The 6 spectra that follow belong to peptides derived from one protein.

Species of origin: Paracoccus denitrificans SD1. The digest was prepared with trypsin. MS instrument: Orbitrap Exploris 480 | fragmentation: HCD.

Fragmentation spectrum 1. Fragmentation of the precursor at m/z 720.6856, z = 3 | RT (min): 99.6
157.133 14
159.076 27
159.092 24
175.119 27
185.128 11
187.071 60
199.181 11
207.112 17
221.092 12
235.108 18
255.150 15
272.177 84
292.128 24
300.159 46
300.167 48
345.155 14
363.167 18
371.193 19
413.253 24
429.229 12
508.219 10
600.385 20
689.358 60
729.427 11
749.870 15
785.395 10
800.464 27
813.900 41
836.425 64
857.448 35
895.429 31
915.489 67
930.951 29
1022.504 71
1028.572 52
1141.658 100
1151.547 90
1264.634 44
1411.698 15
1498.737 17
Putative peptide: GEIAYGASFIEWFGEEAKR (very strong, 99%)
Identified fragments:
- 175.119: y1
- 689.358: y6
- 836.425: y7
- 1022.504: y8
- 1151.547: y9
- 1264.634: y10
- 1411.698: y11
- 1498.737: y12
- 749.870: y12++
- 785.395: y13++
- 813.900: y14++
- 895.429: y15++
- 930.951: y16++
- 187.071: b2
- 300.159: b3
- 371.193: b4
- 159.076: a2
- 157.133: internal IA-CO
- 185.128: internal IA
- 207.112: internal AY-CO
- 221.092: internal YG
- 235.108: internal AY
- 292.128: internal AYG
- 363.167: internal AYGA
- 159.092: W immonium
Likely co-fragmented peptide: WILIDAEGVVLGR, charge 2, m/z 720.91; its peaks: b3 413.253, y6 600.385, y7 729.427, y8 800.464, y9 915.489, y10 1028.572, y11 1141.658

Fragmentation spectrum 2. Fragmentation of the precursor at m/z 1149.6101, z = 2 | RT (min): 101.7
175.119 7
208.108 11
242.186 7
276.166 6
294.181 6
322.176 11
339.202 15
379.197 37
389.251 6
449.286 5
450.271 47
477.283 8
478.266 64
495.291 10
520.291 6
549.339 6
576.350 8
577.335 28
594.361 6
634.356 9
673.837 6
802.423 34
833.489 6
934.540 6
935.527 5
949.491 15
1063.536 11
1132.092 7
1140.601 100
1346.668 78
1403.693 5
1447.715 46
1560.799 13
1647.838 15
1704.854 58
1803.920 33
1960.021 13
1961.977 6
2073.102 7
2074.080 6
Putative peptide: QPIGVVGSITPWNFPNAMITR (very strong, 99%)
Identified fragments:
- 175.119: y1
- 276.166: y2
- 389.251: y3
- 520.291: y4
- 802.423: y7
- 949.491: y8
- 1063.536: y9
- 1346.668: y11
- 673.837: y11++
- 1447.715: y12
- 1560.799: y13
- 1647.838: y14
- 1704.854: y15
- 1803.920: y16
- 1960.021: y18
- 2073.102: y19
- 339.202: b3
- 495.291: b5
- 594.361: b6
- 208.108: b2-H2O
- 322.176: b3-NH3
- 379.197: b4-NH3
- 477.283: b5-H2O
- 478.266: b5-NH3
- 576.350: b6-H2O
- 577.335: b6-NH3
- 634.356: b7-NH3
- 833.489: b9-H2O
- 934.540: b10-H2O
- 935.527: b10-NH3
- 1140.601: p-H2O++

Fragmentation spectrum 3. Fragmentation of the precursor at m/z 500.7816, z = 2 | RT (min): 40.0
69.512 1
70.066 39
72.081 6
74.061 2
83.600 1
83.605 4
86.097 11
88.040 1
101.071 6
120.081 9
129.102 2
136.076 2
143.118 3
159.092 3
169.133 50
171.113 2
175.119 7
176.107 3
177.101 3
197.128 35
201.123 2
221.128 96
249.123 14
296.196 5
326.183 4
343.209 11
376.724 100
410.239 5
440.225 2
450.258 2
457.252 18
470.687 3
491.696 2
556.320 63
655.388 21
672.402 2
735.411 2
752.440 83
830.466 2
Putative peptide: TFPVVNPAR (very strong, 99%)
Identified fragments:
- 175.119: y1
- 343.209: y3
- 457.252: y4
- 556.320: y5
- 655.388: y6
- 752.440: y7
- 376.724: y7++
- 450.258: y8++
- 249.123: b2
- 326.183: y3-NH3
- 440.225: y4-NH3
- 735.411: y7-NH3
- 74.061: a1
- 221.128: a2
- 169.133: internal PV-CO
- 197.128: internal PV
- 296.196: internal PVV
- 410.239: internal PVVN
- 70.066: P immonium
- 72.081: V immonium
- 120.081: F immonium

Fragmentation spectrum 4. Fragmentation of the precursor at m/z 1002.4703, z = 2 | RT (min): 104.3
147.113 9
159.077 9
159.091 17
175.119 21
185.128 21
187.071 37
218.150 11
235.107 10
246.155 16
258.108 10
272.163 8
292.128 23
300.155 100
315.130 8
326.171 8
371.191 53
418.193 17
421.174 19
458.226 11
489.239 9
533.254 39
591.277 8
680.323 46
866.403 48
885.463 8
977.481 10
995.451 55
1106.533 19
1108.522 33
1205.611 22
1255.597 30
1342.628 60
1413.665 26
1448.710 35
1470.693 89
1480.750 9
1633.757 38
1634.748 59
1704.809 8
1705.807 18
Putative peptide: GEIAYGASFIEWFGEEAK (very strong, 99%)
Identified fragments:
- 147.113: y1
- 218.150: y2
- 533.254: y5
- 680.323: y6
- 866.403: y7
- 995.451: y8
- 1108.522: y9
- 1255.597: y10
- 1342.628: y11
- 1413.665: y12
- 1470.693: y13
- 1633.757: y14
- 187.071: b2
- 300.155: b3
- 371.191: b4
- 591.277: b6
- 458.226: y4-H2O
- 159.077: a2
- 272.163: a3
- 185.128: internal IA
- 235.107: internal AY
- 292.128: internal AYG
- 159.091: W immonium
- 1634.748: y14 isotope

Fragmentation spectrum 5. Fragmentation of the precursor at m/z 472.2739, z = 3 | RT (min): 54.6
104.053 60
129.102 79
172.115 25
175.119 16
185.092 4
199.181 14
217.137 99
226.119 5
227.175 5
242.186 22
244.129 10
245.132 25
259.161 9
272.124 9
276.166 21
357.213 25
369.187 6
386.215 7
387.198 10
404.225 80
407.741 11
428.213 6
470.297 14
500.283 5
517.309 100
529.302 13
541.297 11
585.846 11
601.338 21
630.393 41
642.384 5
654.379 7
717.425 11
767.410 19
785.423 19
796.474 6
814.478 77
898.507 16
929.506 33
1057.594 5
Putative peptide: MLLKDPSLLQTR (very strong, 99%)
Identified fragments:
- 175.119: y1
- 276.166: y2
- 404.225: y3
- 517.309: y4
- 259.161: y4++
- 630.393: y5
- 717.425: y6
- 814.478: y7
- 407.741: y7++
- 929.506: y8
- 1057.594: y9
- 529.302: y9++
- 585.846: y10++
- 642.384: y11++
- 245.132: b2
- 601.338: b5
- 785.423: b7
- 898.507: b8
- 386.215: y3-H2O
- 387.198: y3-NH3
- 500.283: y4-NH3
- 796.474: y7-H2O
- 767.410: b7-H2O
- 217.137: a2
- 185.092: internal PS
- 199.181: internal LL-CO
- 227.175: internal LL
- 242.186: internal LK
- 244.129: internal KD
- 357.213: internal LKD
- 428.213: internal KDPS
- 470.297: internal LLKD
- 104.053: M immonium

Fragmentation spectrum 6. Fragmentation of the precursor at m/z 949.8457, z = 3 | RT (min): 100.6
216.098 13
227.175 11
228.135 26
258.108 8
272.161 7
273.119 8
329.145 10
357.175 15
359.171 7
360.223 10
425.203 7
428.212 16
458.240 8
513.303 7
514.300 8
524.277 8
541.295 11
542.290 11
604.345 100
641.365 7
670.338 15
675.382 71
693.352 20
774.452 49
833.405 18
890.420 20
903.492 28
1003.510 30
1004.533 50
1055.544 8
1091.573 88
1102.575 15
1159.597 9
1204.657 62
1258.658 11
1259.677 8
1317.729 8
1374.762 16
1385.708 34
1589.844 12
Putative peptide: VQEALEYGIVGVNTGIISTEVAPFGGVK (very strong, 99%)
Identified fragments:
- 360.223: y4
- 604.345: y6
- 675.382: y7
- 774.452: y8
- 903.492: y9
- 1004.533: y10
- 1091.573: y11
- 1204.657: y12
- 1317.729: y13
- 1374.762: y14
- 1589.844: y16
- 228.135: b2
- 357.175: b3
- 428.212: b4
- 541.295: b5
- 670.338: b6
- 833.405: b7
- 890.420: b8
- 1003.510: b9
- 1102.575: b10
- 1159.597: b11
- 1258.658: b12
- 524.277: b5-NH3
- 513.303: a5
- 216.098: internal NT
- 227.175: internal II
- 258.108: internal QE
- 272.161: internal TGI
- 273.119: internal NTG
- 329.145: internal QEA
- 359.171: internal PFGG
- 458.240: internal PFGGV

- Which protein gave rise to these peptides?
  Succinate semialdehyde dehydrogenase (Pden_2257, A1B4A5).

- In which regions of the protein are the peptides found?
  MLLKDPSLLQTR (10-21), TFPVVNPAR (36-44), GEIAYGASFIEWFGEEAK (116-133), GEIAYGASFIEWFGEEAKR (116-134), QPIGVVGSITPWNFPNAMITR (154-174), VQEALEYGIVGVNTGIISTEVAPFGGVK (437-464).

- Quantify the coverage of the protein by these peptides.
  covered=89; length=490 residues; coverage=18%